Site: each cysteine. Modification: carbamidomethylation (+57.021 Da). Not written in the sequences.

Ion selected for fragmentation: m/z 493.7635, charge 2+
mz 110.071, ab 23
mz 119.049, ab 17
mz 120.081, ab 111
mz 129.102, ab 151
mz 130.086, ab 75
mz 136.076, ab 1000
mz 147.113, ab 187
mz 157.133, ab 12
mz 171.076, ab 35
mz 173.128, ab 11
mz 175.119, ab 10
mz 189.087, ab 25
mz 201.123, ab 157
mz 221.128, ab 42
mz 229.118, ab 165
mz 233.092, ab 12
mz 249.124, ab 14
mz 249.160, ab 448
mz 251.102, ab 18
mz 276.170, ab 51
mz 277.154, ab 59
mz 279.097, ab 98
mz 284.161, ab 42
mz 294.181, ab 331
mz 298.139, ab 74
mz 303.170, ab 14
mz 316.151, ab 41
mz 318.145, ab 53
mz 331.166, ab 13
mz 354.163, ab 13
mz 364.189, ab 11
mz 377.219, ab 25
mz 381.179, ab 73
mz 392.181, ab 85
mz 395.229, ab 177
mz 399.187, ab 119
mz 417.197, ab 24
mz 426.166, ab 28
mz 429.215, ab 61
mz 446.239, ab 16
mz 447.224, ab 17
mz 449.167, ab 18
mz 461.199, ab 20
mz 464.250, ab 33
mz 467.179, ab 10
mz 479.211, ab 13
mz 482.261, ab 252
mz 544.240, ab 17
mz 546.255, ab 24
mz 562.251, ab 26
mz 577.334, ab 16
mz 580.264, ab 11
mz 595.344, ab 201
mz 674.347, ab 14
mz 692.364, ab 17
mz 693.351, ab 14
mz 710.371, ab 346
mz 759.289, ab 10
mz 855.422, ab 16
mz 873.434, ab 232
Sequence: IYDISTFK
Posterior probability: 99%
Other contenders: none
Modified residues: none | Formula: C47H71N9O14 | Theoretical neutral mass: 985.5120 Da | Precursor error: +0.4 ppm | Share of listed intensity explained: 87% | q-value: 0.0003 | Order not shown by the fragments: none
Assigned peaks:
- 120.081: Imm-F
- 129.102: y1-H2O
- 130.086: y1-NH3
- 136.076: Imm-Y
- 147.113: y1
- 171.076: internal ST-H2O
- 173.128: internal IS-CO
- 189.087: internal ST
- 201.123: internal IS
- 221.128: internal TF-CO
- 229.118: internal DI
- 249.124: internal TF
- 249.160: a2
- 251.102: internal YD-CO
- 276.170: y2-H2O
- 277.154: b2
- 279.097: internal YD
- 294.181: y2
- 298.139: internal DIS-H2O
- 316.151: internal DIS
- 364.189: a3
- 377.219: y3-H2O
- 392.181: b3
- 395.229: y3
- 417.197: internal DIST
- 464.250: y4-H2O
- 479.211: internal YDIS
- 482.261: y4
- 577.334: y5-H2O
- 595.344: y5
- 692.364: y6-H2O
- 693.351: b6
- 710.371: y6
- 855.422: y7-H2O
- 873.434: y7

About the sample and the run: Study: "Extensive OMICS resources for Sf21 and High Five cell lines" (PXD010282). Species in the dataset: Spodoptera frugiperda and Trichoplusia ni. Experimental condition: strain: Sf21; material: cells; extract: tryptic peptides, high pH reversed-phase prefractionated; method: MaxQuant Andromeda peak list, HCD FTMS. The protease used was trypsin. Charge deconvolution was applied to those fragments whose charge was readable.